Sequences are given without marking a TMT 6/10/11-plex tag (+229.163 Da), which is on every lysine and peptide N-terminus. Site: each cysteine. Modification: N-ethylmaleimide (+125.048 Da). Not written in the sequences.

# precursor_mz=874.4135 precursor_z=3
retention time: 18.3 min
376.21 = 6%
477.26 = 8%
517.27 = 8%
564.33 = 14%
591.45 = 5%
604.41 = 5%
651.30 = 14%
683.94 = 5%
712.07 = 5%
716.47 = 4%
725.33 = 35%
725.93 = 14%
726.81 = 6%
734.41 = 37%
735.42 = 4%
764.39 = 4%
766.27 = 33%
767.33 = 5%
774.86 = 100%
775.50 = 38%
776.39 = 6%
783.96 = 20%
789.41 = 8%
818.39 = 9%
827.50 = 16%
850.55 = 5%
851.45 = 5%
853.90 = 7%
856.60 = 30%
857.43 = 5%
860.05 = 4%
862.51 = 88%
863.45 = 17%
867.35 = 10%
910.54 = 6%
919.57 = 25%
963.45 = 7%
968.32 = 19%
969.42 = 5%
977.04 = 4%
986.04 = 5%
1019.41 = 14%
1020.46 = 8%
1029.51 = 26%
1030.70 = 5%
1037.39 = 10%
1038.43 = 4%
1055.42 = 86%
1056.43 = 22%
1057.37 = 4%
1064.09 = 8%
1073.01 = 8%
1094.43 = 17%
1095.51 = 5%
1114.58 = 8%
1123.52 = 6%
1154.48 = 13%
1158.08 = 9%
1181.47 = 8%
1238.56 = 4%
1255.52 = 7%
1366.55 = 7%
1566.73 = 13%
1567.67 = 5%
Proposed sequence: SSLSGQSSMSGQTVSTTDSSTSNR
Conf.: 99%
Modified residues: only the fixed ones | Theoretical neutral mass: 2620.2085 Da | Error: +3.9 ppm | Matched intensity: 68% | Bond coverage: 17 of 23 | Source protein: SAM and SH3 domain-containing protein 1 (Sash1, P59808) | Taxon: Mus musculus | Residues the ladder does not order: S1-L3, G5-Q6, S22-R24
Interpreted peaks: [(477.26, "y4+"), (517.27, "b3+"), (564.33, "y5+"), (604.41, "b4+"), (651.30, "y6+"), (725.33, "b13-H2O++"), (734.41, "b13++"), (764.39, "y15++"), (766.27, "y7+"), (767.33, "y7+ iso1"), (774.86, "b14-H2O++"), (783.96, "b14++"), (789.41, "b6+"), (818.39, "b15-H2O++"), (827.50, "b15++"), (867.35, "y8+"), (919.57, "b17-H2O++"), (963.45, "b8+"), (968.32, "y9+"), (969.42, "y9+ iso1"), (977.04, "b18-H2O++"), (986.04, "b18++"), (1029.51, "b19++"), (1037.39, "y10-H2O+"), (1055.42, "y10+"), (1056.43, "y10+ iso1"), (1064.09, "b20-H2O++"), (1073.01, "b20++"), (1094.43, "b9+"), (1095.51, "b9+ iso1"), (1114.58, "b21-H2O++"), (1123.52, "b21++"), (1154.48, "y11+"), (1158.08, "b22-H2O++"), (1181.47, "b10+"), (1238.56, "b11+"), (1255.52, "y12+"), (1566.73, "b14+"), (1567.67, "b14+ iso1")]

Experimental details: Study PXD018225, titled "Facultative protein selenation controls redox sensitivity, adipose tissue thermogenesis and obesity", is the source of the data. The sample under study is from Mus musculus. The digesting enzyme was trypsin. The measurements used LTQ Orbitrap Velos as the mass spectrometer and CID for fragmentation. Fragments were measured at unit resolution, so match them within 0.5 m/z.